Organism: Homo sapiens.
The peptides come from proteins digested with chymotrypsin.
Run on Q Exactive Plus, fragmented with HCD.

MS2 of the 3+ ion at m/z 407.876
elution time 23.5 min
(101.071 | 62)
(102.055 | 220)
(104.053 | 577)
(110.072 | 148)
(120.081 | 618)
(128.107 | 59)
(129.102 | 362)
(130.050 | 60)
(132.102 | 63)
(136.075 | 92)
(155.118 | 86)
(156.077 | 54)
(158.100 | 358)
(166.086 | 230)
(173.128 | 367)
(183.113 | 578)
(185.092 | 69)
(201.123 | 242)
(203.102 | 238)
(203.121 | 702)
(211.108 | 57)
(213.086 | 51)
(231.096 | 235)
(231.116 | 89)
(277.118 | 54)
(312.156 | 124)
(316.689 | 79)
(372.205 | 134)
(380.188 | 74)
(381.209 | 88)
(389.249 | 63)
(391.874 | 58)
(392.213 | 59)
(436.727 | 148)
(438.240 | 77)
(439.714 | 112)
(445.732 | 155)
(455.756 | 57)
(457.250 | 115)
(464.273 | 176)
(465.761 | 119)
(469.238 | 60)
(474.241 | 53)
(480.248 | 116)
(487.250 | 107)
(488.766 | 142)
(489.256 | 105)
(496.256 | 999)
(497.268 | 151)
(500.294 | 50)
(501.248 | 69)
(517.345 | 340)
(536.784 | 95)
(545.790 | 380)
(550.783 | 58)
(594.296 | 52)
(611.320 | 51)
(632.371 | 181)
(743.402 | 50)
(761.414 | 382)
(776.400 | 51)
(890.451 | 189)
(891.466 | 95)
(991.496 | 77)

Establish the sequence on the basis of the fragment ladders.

Precursor neutral mass is 1220.606 Da (m/z 407.876, charge state 3+).

Series: y; read from: C-terminus; start: water plus a proton (19.018):
y1 132.102: +113.084 = L/I
y3 389.249: +257.147 = tentatively E + K, or R + T, order unknown
y4 517.345: +128.096 = K
y5 632.371: +115.026 = D
y6 761.414: +129.043 = E
y7 890.451: +129.037 = E
y8 991.496: +101.045 = T
From the end of the y ladder to the whole peptide (MH+): 230.12 = tentatively M + V, order unknown

Putting the steps together: [230.12 Da]TEEDK[257.147 Da]L. This is not a full sequence. Leu and Ile weigh the same, so both are written L.

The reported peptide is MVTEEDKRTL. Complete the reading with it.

230.12 = MV (calculated 230.109)
257.147 = RT (calculated 257.149)
Whole peptide: calculated 1220.607 Da, measured 1220.606.

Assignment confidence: almost certain
Fragment annotation:
y_8^2+: 496.256
a_2: 203.121
internal VT-H2O: 183.113
imm. M: 104.053
y_6: 761.414
y_9^2+: 545.790
internal VT-CO: 173.128
y_4: 517.345
internal VT: 201.123
internal TE-CO: 203.102
internal TE: 231.096
imm. E: 102.055
y_7: 890.451
y_5: 632.371
y_7^2+: 445.732
y_7-H2O^2+: 436.727
y_6-H2O^2+: 372.205
y_8-H2O^2+: 487.250
y_9-H2O^2+: 536.784
b_2: 231.116
y_6^2+: 381.209
y_5^2+: 316.689
y_8: 991.496
y_3: 389.249
y_1: 132.102
internal TE-H2O: 213.086
y_6-H2O: 743.402